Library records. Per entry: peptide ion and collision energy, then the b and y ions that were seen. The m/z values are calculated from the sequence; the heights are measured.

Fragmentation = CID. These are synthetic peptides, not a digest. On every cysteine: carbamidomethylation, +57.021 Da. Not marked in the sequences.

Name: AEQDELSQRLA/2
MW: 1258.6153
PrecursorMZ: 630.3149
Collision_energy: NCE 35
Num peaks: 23
201.0870 3 b2
203.1390 5 y2
329.1456 5 b3
344.2110 1 y6++
359.2401 21 y3
408.7323 1 y7++
444.1725 6 b4
466.2458 1 y8++
487.2987 20 y4
573.2151 12 b5
574.3307 57 y5
585.7911 100 b10++
594.7964 3 y10++
686.2991 24 b6
687.4148 31 y6
773.3312 8 b7
816.4574 10 y7
901.3898 9 b8
931.4843 13 y8
1057.4908 27 b9
1059.5430 5 y9
1170.5750 1 b10
1188.5854 1 y10

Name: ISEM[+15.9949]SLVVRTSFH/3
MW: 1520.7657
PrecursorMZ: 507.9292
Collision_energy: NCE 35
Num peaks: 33
152.0762 1 y2++
156.0768 2 y1
201.1234 5 b2
246.1161 1 y4++
303.1452 1 y2
324.1666 1 y5++
330.1660 1 b3
373.7008 5 y6++
390.1772 1 y3
423.2350 9 y7++
477.2014 3 b4
479.7771 4 y8++
491.2249 4 y4
516.2813 1 b9++
523.2931 10 y9++
564.2334 1 b5
596.8108 19 y10++
610.3212 1 b11++
647.3260 2 y5
661.3321 66 y11++
677.3174 3 b6
683.8554 1 b12++
704.8481 100 y12++
746.3944 2 y6
776.3859 1 b7
845.4628 2 y7
875.4543 1 b8
958.5469 1 y8
1031.5554 1 b9
1045.5789 1 y9
1132.6030 1 b10
1192.6143 1 y10
1219.6351 1 b11

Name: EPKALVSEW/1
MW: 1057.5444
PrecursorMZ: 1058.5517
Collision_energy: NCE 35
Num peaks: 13
334.1397 1 y2
355.1976 1 b3
421.1718 1 y3
426.2347 2 b4
520.2402 1 y4
539.3188 4 b5
633.3243 2 y5
638.3872 11 b6
704.3614 6 y6
725.4192 12 b7
832.4564 58 y7
854.4618 34 b8
929.5091 100 y8

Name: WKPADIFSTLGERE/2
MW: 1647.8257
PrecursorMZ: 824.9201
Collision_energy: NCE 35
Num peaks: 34
304.1616 1 y2
315.1815 7 b2
396.1983 1 y7++
412.2343 1 b3
433.2041 1 y3
469.7325 1 y8++
473.2451 1 b8++
483.2714 1 b4
490.2256 4 y4
526.2745 1 y9++
580.3110 1 b10++
598.2984 3 b5
603.3097 2 y5
619.3066 1 y11++
667.8329 13 y12++
673.3430 1 b12++
704.3574 3 y6
711.3824 3 b6
731.8804 6 y13++
751.3936 5 b13++
791.3893 6 y7
858.4509 2 b7
938.4578 11 y8
945.4828 1 b8
1046.5305 1 b9
1051.5419 10 y9
1159.6146 2 b10
1166.5688 4 y10
1216.6361 1 b11
1237.6060 2 y11
1334.6587 100 y12
1345.6787 1 b12
1462.7537 1 y13
1501.7798 1 b13

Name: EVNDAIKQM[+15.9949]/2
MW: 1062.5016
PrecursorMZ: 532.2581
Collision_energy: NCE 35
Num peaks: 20
166.0532 4 y1
229.1183 4 b2
268.1490 1 y4++
294.1118 9 y2
303.6676 1 y5++
343.1612 2 b3
361.1811 1 y6++
418.2025 6 y7++
422.2068 100 y3
449.7351 3 b8++
458.1881 4 b4
467.7368 2 y8++
535.2908 1 y4
606.3279 15 y5
642.3093 17 b6
721.3549 9 y6
770.4043 3 b7
835.3978 17 y7
898.4629 6 b8
934.4662 1 y8

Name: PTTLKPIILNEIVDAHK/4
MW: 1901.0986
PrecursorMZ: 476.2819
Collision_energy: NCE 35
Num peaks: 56
142.5895 1 y2++
147.1128 1 y1
157.4168 1 y4+++
178.1080 1 y3++
190.4396 1 y5+++
199.1077 7 b2
228.1343 3 y6+++
235.6215 2 y4++
271.1485 2 y7+++
271.1708 2 b5++
284.1717 3 y2
285.1557 14 y5++
300.1554 3 b3
309.1628 1 y8+++
319.6972 3 b6++
341.6978 10 y6++
346.8575 1 y9+++
355.2088 9 y3
376.2393 6 b7++
406.2191 3 y7++
413.2395 7 b4
422.2468 1 y11+++
432.7813 11 b8++
454.5977 41 y12+++
463.2405 7 y8++
470.2358 55 y4
489.3233 3 b9++
497.2961 4 y13+++
519.7825 8 y9++
534.9908 1 y14+++
541.3344 9 b5
546.3448 16 b10++
568.6733 18 y15+++
569.3042 100 y5
576.3246 12 y10++
602.3559 38 y16+++
610.8661 95 b11++
632.8666 4 y11++
638.3872 1 b6
667.4081 12 b12++
681.3930 14 y12++
682.3882 15 y6
716.9423 1 b13++
745.4405 2 y13++
751.4713 3 b7
774.4558 2 b14++
811.4308 1 y7
852.5063 1 y15++
864.5553 2 b8
878.5038 1 b16++
925.4738 1 y8
977.6394 2 b9
1038.5579 1 y9
1091.6823 1 b10
1151.6418 1 y10
1220.7249 1 b11

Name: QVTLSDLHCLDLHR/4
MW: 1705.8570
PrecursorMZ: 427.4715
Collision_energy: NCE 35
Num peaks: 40
142.4255 1 y3+++
156.5926 4 y2++
175.1190 5 y1
213.1346 60 y3++
218.4625 1 y5+++
228.1343 2 b2
270.6481 1 y4++
312.1779 19 y2
317.4923 5 y7+++
327.1901 1 y5++
329.1819 1 b3
355.1870 100 y8+++
393.5294 8 y9+++
407.2054 11 y6++
422.5400 1 y10+++
425.2619 1 y3
442.2660 1 b4
447.7376 1 b8++
460.2347 15 y11+++
475.7349 13 y7++
511.5891 1 b13+++
527.7529 2 b9++
529.2980 1 b5
532.2769 8 y8++
540.2889 2 y4
584.2950 2 b10++
589.7904 6 y9++
633.3064 82 y10++
641.8085 8 b11++
644.3250 17 b6
653.3729 1 y5
689.8484 2 y11++
698.3505 1 b12++
740.3723 1 y12++
757.4091 3 b7
766.8799 1 b13++
813.4036 1 y6
894.4680 1 b8
950.4625 1 y7
1265.6056 1 y10

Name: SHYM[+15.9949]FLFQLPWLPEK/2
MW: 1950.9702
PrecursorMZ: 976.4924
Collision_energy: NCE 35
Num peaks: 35
276.1554 1 y2
373.2082 47 y3
388.1616 8 b3
441.7578 1 y7++
486.2922 10 y4
535.1970 7 b4
579.3213 1 y9++
592.2839 1 b9++
640.8102 1 b10++
672.3715 3 y5
682.2654 11 b5
709.3976 1 y11++
733.8499 2 b11++
769.4243 99 y6
790.3920 3 b12++
795.3494 28 b6
838.9183 1 b13++
864.4469 9 y13++
882.5084 33 y7
903.4396 3 b14++
932.9764 7 y14++
942.4178 23 b7
1010.5670 20 y8
1070.4764 29 b8
1157.6354 52 y9
1183.5604 100 b9
1270.7194 22 y10
1280.6133 4 b10
1417.7878 22 y11
1466.6925 13 b11
1564.8232 17 y12
1579.7766 90 b12
1676.8293 1 b13
1727.8866 26 y13
1805.8719 2 b14

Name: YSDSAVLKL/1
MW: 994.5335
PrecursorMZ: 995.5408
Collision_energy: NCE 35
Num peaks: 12
366.1296 12 b3
373.2809 21 y3
453.1616 4 b4
472.3493 18 y4
524.1987 19 b5
543.3865 7 y5
623.2672 64 b6
630.4185 46 y6
736.3512 100 b7
745.4454 12 y7
832.4775 2 y8
864.4462 37 b8

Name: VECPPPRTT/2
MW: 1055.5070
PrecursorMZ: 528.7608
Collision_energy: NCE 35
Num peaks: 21
221.1132 1 y2
229.1183 5 b2
237.6372 1 y4++
286.1635 4 y5++
334.6899 4 y6++
377.2143 1 y3
389.1489 53 b3
414.7053 100 y7++
418.7078 1 b7++
469.2317 4 b8++
474.2671 2 y4
479.2266 3 y8++
486.2017 2 b4
571.3198 6 y5
583.2545 1 b5
668.3726 77 y6
680.3073 1 b6
828.4033 8 y7
836.4083 1 b7
937.4560 1 b8
957.4459 1 y8

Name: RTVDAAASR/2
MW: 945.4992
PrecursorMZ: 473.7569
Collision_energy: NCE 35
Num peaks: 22
175.1190 86 y1
238.1348 3 y5++
258.1561 18 b2
262.1510 22 y2
272.1479 21 b5++
295.6483 9 y6++
307.6665 5 b6++
333.1881 20 y3
343.1850 25 b7++
345.1825 18 y7++
357.2245 64 b3
386.7010 21 b8++
395.7063 31 y8++
404.2252 28 y4
475.2623 13 y5
543.2885 30 b5
590.2892 43 y6
614.3256 69 b6
685.3628 88 b7
689.3577 33 y7
772.3948 64 b8
790.4053 100 y8

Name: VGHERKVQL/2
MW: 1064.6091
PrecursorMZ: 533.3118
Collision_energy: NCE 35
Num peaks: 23
157.0972 1 b2
212.1030 1 b4++
244.1656 2 y4++
260.1605 11 y2
294.1561 8 b3
322.2161 1 y5++
354.2010 1 b6++
359.2289 4 y3
386.7374 1 y6++
403.7352 12 b7++
423.1987 25 b4
455.2669 85 y7++
467.7645 100 b8++
483.7776 38 y8++
487.3239 6 y4
579.2997 5 b5
643.4250 23 y5
707.3947 21 b6
772.4676 18 y6
806.4631 53 b7
909.5265 1 y7
934.5217 1 b8
966.5479 1 y8

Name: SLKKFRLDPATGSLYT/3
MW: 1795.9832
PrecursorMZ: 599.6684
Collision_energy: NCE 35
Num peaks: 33
201.1234 1 b2
229.1603 1 b4++
283.1288 8 y2
329.2183 1 b3
380.7451 1 b6++
396.2129 2 y3
437.2871 1 b7++
457.3133 1 b4
483.2449 2 y4
494.8005 57 b8++
540.2664 10 y5
543.3269 1 b9++
578.8455 6 b10++
604.3817 1 b5
629.3693 2 b11++
641.3141 1 y6
657.8801 2 b12++
670.8459 1 y12++
701.3961 8 b13++
712.3512 1 y7
757.9381 71 b14++
760.4828 2 b6
809.4039 4 y8
839.4698 100 b15++
855.4828 1 y15++
873.5669 1 b7
924.4309 1 y9
988.5938 1 b8
1037.5150 1 y10
1085.6466 1 b9
1156.6837 1 b10
1314.7528 1 b12
1340.6844 1 y12

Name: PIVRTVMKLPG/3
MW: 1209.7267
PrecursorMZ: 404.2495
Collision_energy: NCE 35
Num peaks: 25
173.0921 30 y2
211.1441 7 b2
233.6604 2 b4++
273.1594 2 y5++
284.1843 6 b5++
286.1761 8 y3
310.2125 2 b3
333.7185 7 b6++
373.2175 5 y7++
399.2387 1 b7++
414.2711 3 y4
451.2680 13 y8++
463.2862 10 b8++
466.3136 3 b4
500.8022 100 y9++
519.8282 30 b9++
545.3116 5 y5
557.3443 48 y10++
567.3613 3 b5
568.3546 4 b10++
644.3800 1 y6
666.4297 2 b6
745.4277 1 y7
797.4702 5 b7
925.5652 1 b8